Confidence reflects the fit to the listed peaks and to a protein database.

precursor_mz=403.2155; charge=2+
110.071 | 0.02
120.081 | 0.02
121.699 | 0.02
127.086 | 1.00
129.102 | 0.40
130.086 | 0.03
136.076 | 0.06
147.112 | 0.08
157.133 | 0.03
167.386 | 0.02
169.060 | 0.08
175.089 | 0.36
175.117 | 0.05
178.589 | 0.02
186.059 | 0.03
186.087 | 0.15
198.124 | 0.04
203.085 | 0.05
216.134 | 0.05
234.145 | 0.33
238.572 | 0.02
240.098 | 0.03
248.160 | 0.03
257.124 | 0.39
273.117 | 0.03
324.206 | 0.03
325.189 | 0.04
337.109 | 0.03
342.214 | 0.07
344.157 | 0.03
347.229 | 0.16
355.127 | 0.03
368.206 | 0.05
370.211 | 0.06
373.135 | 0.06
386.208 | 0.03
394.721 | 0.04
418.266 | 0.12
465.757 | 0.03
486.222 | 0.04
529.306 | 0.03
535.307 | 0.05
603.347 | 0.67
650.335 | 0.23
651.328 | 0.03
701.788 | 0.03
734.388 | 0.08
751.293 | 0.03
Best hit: AMGQAISK (firm, 99%)
Mass error: +0.1 ppm
Bond coverage: 6 of 7
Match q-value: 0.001
Precursor neutral mass: 804.416 Da
Assignments: y1-H2O at 129.102; y1-NH3 at 130.086; y1 at 147.112; a2 at 175.089; b2 at 203.085; y2-H2O at 216.134; y2 at 234.145; int. GQA at 257.124; y3 at 347.229; int. GQAI at 370.211; y4 at 418.266; y6 at 603.347; y7 at 734.388

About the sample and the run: The sample originates from Arabidopsis thaliana. Sample conditions: material: leaf; extract: anti-GFP immunoprecipitate, on-bead tryptic digest. Protease used: trypsin. Acquisition was done on LTQ Orbitrap.